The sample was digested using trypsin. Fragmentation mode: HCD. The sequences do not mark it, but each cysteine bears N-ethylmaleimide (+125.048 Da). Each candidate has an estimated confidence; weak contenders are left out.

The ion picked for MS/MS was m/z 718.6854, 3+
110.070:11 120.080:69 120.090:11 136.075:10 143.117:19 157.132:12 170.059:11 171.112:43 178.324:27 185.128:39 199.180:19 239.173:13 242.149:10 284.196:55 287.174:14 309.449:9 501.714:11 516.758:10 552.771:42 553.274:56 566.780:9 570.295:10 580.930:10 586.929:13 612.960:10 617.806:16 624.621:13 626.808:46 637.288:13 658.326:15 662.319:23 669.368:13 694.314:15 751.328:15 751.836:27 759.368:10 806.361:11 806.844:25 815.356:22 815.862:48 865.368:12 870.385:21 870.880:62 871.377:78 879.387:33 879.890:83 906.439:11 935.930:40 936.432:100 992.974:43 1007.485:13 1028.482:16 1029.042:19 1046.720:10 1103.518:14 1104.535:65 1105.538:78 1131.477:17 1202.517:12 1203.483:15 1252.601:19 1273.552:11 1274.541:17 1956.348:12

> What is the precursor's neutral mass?
That works out to 2153.034 Da: (m/z − 1.00728) × 3.

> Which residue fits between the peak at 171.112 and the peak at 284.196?
Delta = 113.084; match: leucine or isoleucine (L/I) (residue mass 113.084).

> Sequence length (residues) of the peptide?
Residues: 18.

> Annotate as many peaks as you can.
865.37 = y6 | 501.71 = y7 2+ | 1131.48 = y8 | 1202.52 = y9 | 1273.55 = y10 | 751.33 = y12 2+ | 815.36 = y13 2+ | 879.39 = y14 2+ | 935.93 = y15 2+ | 171.11 = b2 | 284.20 = b3 | 759.37 = b13 2+ | 806.36 = y13-H2O 2+ | 806.84 = y13-NH3 2+ | 870.39 = y14-H2O 2+ | 870.88 = y14-NH3 2+ | 143.12 = a2 | 110.07 = imm(H) | 120.08 = imm(F) | 751.84 = y12 2+ iso1 | 871.38 = y14-NH3 2+ iso1

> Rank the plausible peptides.
VALLQQDLAAEHCSMPFR - near certain, 99%